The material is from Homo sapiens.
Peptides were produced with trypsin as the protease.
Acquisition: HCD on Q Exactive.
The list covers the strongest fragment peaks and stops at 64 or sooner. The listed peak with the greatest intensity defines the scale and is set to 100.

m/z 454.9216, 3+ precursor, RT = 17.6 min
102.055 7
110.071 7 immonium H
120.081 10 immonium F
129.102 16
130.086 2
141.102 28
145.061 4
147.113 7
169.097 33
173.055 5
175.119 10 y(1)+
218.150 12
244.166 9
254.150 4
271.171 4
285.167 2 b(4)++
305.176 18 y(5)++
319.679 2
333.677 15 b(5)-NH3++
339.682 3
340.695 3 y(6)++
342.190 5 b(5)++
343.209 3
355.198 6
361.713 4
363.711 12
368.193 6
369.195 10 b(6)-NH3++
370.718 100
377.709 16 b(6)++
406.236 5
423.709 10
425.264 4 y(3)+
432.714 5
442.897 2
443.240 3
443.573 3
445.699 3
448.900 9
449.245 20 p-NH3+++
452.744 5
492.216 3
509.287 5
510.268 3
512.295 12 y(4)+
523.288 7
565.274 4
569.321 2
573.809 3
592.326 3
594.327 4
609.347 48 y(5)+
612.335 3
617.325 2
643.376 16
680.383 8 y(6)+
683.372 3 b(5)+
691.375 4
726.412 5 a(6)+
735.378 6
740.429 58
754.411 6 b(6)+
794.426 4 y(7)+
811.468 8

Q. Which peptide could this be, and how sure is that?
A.
#1 KRHFNAPSHIR, probability 99%